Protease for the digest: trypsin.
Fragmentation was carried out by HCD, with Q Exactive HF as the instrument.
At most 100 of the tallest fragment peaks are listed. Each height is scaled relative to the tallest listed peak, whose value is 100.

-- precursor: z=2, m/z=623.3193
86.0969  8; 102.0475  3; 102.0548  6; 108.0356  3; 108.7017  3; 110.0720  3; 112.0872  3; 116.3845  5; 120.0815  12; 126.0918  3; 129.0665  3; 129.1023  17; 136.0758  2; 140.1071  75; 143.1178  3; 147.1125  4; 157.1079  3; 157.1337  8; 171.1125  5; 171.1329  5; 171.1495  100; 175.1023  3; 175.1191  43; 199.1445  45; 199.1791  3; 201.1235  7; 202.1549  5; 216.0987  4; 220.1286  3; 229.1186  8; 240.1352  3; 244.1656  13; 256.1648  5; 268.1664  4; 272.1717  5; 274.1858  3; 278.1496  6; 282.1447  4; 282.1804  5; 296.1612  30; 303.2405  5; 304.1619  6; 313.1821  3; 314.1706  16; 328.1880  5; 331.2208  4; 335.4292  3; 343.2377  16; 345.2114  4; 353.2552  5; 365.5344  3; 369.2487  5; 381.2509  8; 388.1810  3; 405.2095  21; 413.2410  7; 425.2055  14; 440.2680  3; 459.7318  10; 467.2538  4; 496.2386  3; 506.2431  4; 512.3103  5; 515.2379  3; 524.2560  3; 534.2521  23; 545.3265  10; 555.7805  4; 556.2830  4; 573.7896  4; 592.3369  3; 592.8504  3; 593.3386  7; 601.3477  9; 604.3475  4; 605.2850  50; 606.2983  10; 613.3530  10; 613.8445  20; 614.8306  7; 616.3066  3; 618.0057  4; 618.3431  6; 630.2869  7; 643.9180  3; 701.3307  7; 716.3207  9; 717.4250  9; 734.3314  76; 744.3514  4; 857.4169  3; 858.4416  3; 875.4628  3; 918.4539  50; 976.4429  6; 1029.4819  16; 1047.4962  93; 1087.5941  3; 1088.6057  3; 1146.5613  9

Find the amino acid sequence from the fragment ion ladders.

The precursor m/z of 623.3193 at charge 2+ translates to a neutral mass of 1244.624 Da.

With water plus a proton (19.018) as the starting point, the y ladder from the C-terminus reads:
y1 175.1191: +156.1013 = R
y2 304.1619: +129.0428 = E
y3 405.2095: +101.0476 = T
y4 534.2521: +129.0426 = E
y5 605.2850: +71.0329 = A
y6 734.3314: +129.0464 = E
y ion 918.4539: +184.1225 = a gap that may be A + L/I (this step gives no order)
y ion 1047.4962: +129.0423 = E
y ion 1146.5613: +99.0651 = V
Gap between the last y ion and the whole peptide (MH+): 99.07 = V

Series: b; read from: N-terminus; start: a proton (1.007):
b2 199.1445: +198.1372 = a mass that would fit V + V
b3 328.1880: +129.0435 = E
b ion 512.3103: +184.1223 = a gap that may be A + L/I (this step gives no order)

Sequence with mass gaps: VVE{184.1223}EAETER.

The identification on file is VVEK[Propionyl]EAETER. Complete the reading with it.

K[Propionyl] accounts for the 184.1223 gap (calc. 184.121).
The peptide's calculated mass is 1244.625 Da.

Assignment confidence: 0.90
Fragment assignments: {"immonium E": 102.0548, "immonium R-NH3": 112.0872, "y1-H2O+": 157.1079, "a2+": 171.1495, "y1+": 175.1191, "b2+": 199.1445, "int. VE-CO": 201.1235, "int. VE": 229.1186, "int. EK[Propionyl]-H2O": 296.1612, "y2+": 304.1619, "int. EK[Propionyl]": 314.1706, "b3+": 328.1880, "y3-NH3+": 388.1810, "y3+": 405.2095, "int. VEK[Propionyl]": 413.2410, "y7++": 459.7318, "b4+": 512.3103, "y8++": 524.2560, "y4+": 534.2521, "y9++": 573.7896, "y5+": 605.2850, "y6-H2O+": 716.3207, "y6+": 734.3314, "y7+": 918.4539, "y8-H2O+": 1029.4819, "y8+": 1047.4962, "y9+": 1146.5613}